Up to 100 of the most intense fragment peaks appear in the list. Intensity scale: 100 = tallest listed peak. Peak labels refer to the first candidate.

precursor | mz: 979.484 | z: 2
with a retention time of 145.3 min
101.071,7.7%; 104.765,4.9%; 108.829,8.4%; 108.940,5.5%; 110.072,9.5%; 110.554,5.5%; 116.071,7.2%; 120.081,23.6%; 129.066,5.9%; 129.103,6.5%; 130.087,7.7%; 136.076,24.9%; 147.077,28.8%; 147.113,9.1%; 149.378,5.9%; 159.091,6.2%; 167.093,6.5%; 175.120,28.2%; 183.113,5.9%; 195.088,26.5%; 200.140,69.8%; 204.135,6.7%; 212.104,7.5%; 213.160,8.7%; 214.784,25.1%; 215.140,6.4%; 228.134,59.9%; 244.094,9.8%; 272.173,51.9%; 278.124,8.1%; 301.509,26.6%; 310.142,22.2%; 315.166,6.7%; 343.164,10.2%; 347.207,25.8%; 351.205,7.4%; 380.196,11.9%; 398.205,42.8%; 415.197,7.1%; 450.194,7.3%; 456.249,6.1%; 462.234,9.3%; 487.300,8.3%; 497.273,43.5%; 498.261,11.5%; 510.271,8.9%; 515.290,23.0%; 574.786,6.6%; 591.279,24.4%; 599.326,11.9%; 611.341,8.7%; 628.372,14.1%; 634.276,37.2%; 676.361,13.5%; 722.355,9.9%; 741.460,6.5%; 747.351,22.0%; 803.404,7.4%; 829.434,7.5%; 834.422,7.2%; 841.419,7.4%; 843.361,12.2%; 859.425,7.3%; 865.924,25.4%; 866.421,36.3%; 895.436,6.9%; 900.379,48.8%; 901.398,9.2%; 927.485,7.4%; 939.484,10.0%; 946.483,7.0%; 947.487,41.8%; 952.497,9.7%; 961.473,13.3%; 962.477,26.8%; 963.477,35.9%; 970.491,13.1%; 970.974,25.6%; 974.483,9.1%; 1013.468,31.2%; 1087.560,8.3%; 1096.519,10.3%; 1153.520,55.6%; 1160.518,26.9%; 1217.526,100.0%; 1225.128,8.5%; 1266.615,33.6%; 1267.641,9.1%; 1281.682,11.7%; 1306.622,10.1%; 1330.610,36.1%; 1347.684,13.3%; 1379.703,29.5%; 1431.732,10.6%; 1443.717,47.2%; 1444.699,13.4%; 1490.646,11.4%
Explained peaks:
  110.072 H immonium
  167.093 int. GH-CO
  175.120 y1
  195.088 int. GH
  200.140 a2
  213.160 int. VL
  228.134 b2
  315.166 b3
  347.207 y3
  398.205 b4-H2O
  462.234 y4
  497.273 b5-H2O
  498.261 b5-NH3
  515.290 b5
  591.279 y5
  611.341 b6-NH3
  628.372 b6
  722.355 y13^2+
  741.460 b7
  843.361 y7
  865.924 y16^2+
  866.421 y16^2+ iso1
  900.379 y8
  927.485 b9-H2O
  947.487 prec-CH4SO^2+
  970.491 prec-H2O^2+
  970.974 prec-NH3^2+
  1013.468 y9
  1160.518 y10
  1217.526 y11
  1266.615 y12-CH4SO
  1330.610 y12
  1379.703 y13-CH4SO
  1443.717 y13
Hits:
1. NISTVLLGM[Oxidation]LGHDEDATR | 0.99
Matched intensity: 54%
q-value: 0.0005
Protein: GCN1 activator of EIF2AK4 (GCN1, A0A8V0ZCN4)
Taxon: Gallus gallus
Order not shown by the fragments: N1-I2, T4-V5, H12-D13, A16-T17

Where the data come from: The sample: organism: Gallus gallus; fraction: high-pH fraction 7. Proteolysis was carried out with trypsin. Spectra were recorded on Q Exactive using HCD fragmentation.